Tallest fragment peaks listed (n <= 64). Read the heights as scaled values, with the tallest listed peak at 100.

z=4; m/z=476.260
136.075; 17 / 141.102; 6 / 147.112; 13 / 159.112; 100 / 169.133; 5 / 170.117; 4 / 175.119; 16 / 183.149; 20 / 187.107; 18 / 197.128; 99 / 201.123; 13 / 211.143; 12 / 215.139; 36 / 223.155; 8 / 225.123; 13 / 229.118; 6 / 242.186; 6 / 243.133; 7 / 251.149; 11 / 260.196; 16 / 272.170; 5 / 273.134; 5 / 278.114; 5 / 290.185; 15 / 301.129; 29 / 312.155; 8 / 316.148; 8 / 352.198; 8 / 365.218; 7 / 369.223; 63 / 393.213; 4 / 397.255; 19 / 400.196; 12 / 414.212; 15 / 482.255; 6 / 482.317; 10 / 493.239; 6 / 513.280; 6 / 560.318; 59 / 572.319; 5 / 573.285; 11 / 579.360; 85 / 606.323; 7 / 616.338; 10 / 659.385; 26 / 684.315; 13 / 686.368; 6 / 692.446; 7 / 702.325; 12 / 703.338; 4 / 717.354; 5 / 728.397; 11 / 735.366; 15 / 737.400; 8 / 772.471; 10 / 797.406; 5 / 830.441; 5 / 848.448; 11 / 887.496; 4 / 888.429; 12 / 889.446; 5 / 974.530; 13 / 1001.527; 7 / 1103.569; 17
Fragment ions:
| m/z | ion |
|---|---|
| 147.11 | y1 +K |
| 260.20 | y2 +I |
| 397.26 | y3 +H |
| 560.32 | y4 +Y |
| 659.39 | y5 +V |
| 772.47 | y6 +L |
| 887.50 | y7 +D |
| 974.53 | y8 +S |
| 1103.57 | y9 +E |
| 616.34 | y10^2 +K |
| 737.40 | y12^2 +EL |
| 243.13 | b2 +EI |
| 242.19 | y2-H2O |
| 728.40 | y12-H2O^2 |
| 225.12 | b2-H2O |
| 312.16 | b3-H2O |
| 215.14 | a2 |
| 316.15 | internal SVE |
| 400.20 | internal VYH |
| 414.21 | internal YHI |
| 513.28 | internal LVYH |
| 136.08 | immonium Y |
Sequence: EISVELKESDLVYHIK
Chance of being right: 0.99
Modifications: none | Formula: C86H140N20O28 | Monoisotopic mass: 1901.0146 Da | Bonds covered: 12 of 15 | Source protein: NEDD8-like protein RUB1 (RUB1, Q03919) | Residues: 12-27 | Precursor neutral mass: 1901.011 Da | Order not shown by the fragments: E1-I2, S3-V4, E5-L6

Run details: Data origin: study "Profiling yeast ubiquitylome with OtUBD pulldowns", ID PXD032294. The sample was taken from Saccharomyces cerevisiae. The sample: material: whole cell lysate, affinity pulldown eluate; medium: YPD; time: mid-exponential phase. The sample was digested using trypsin. Spectra from Q Exactive.